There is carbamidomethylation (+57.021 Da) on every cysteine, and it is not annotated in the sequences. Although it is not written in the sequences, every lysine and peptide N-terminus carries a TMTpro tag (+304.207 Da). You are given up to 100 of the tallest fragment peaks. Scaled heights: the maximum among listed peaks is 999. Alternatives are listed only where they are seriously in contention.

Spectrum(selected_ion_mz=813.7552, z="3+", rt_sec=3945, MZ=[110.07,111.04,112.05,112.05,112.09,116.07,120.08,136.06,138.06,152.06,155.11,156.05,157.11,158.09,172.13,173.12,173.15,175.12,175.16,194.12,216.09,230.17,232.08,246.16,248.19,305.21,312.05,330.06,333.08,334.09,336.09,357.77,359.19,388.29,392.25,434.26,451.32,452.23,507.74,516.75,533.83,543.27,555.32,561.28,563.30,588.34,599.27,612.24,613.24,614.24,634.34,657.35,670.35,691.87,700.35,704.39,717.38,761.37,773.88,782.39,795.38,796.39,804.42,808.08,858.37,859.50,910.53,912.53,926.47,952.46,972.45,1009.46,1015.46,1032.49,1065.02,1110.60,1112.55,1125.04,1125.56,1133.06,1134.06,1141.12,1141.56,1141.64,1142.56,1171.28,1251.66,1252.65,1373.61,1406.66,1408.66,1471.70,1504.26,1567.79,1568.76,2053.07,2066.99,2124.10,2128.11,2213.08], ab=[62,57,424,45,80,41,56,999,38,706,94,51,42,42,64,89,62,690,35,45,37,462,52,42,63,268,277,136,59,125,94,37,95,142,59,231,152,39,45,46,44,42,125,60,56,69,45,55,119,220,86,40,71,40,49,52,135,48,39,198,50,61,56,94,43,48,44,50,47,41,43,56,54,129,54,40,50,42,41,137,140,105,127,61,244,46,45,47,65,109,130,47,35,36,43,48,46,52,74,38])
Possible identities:
1) SQNKPEDEADEWARR - very strong, 99%
Modified residues: only the fixed ones
Monoisotopic mass: 2438.2435 Da
Matched intensity: 21%
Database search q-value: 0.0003
Protein's organism: Homo sapiens
Measured neutral mass: 2438.244 Da
Order not fixed by the main ion series: Q2-N3, P5-D7, A9-D10, W12-R14
Ions assigned: {"175.12": "y1 +R", "588.34": "y4 +WAR", "717.38": "y5 +E", "359.19": "y5^2+", "452.23": "y7^2+ +AD", "1032.49": "y8 +E", "516.75": "y8^2+", "1373.61": "y11 +PED", "392.25": "b1 +S", "634.34": "b3 +QN", "533.83": "b4^2+ +K", "704.39": "b7^2+ +PED", "926.47": "b11^2+", "157.11": "y1-18", "158.09": "y1-17", "700.35": "y5-17", "1015.46": "y8-17", "507.74": "y8-18^2+", "808.08": "precursor-17^3+", "112.09": "R-17 immonium", "305.21": "intact tag"}

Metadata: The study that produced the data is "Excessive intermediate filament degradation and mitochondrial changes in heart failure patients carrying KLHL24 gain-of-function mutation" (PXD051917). The sample under study is from Homo sapiens. Digested with trypsin. Instrument: Orbitrap Exploris 480, HCD.